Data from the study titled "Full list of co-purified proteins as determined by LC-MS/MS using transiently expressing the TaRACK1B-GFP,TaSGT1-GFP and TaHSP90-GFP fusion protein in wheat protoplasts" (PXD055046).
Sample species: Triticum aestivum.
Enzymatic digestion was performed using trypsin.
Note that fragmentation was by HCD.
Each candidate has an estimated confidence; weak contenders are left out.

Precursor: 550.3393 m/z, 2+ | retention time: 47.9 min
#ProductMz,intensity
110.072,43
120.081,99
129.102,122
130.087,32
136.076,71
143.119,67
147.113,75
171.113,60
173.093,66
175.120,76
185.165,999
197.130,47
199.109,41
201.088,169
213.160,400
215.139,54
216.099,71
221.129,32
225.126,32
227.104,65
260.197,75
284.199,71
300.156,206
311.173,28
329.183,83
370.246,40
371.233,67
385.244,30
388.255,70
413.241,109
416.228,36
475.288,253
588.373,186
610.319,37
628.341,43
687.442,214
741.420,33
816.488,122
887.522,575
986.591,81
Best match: LVAEVLSQLK
Posterior probability: 0.99
Chemical formula: C50H90N12O15; Theoretical neutral mass: 1098.6649 Da; Precursor error: -0.7 ppm; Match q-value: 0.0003; Residues whose order the peaks leave open: none
What each peak is: 185.165 is a2+ | 887.522 is y8+ | 213.160 is b2+ | 475.288 is y4+ | 687.442 is y6+ | 300.156 is int VAE | 588.373 is y5+ | 201.088 is int AE | 129.102 is y1-H2O+ | 816.488 is y7+ | 413.241 is b4+ | 329.183 is int LSQ | 986.591 is y9+ | 147.113 is y1+ | 260.197 is y2+ | 216.099 is int SQ | 284.199 is b3+ | 388.255 is y3+ | 371.233 is y3-NH3+ | 143.119 is int VA-CO | 173.093 is int AE-CO | 171.113 is int VA | 370.246 is y3-H2O+ | 130.087 is y1-NH3+ | 385.244 is a4+ | 311.173 is int LSQ-H2O